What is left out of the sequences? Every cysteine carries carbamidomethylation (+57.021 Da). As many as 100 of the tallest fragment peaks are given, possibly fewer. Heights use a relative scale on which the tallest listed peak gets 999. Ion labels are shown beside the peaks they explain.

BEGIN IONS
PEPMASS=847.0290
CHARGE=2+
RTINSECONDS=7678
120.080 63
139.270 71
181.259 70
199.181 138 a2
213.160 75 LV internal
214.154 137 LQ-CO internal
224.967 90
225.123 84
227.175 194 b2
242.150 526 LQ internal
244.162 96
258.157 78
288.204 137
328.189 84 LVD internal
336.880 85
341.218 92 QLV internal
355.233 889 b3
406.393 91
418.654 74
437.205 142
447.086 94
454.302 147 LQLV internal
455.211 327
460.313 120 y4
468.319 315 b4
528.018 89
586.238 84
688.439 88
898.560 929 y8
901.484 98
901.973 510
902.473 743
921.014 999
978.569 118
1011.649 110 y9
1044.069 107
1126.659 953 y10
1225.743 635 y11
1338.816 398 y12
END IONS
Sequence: LLQLVDLPLLDSLLK
Conf.: very high, 99%
Molecular formula: C80H141N17O22; Monoisotopic mass: 1692.0437 Da; Precursor mass error: -0.2 ppm; Share of listed intensity explained: 57%; Precursor neutral mass: 1692.043 Da

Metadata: The sample analysed here came from Homo sapiens. The sample: strain: HEK293; material: cells; method: affinity purification LC-MS/MS, Q Exactive. The proteins had been digested by trypsin. Ions fragmented via HCD.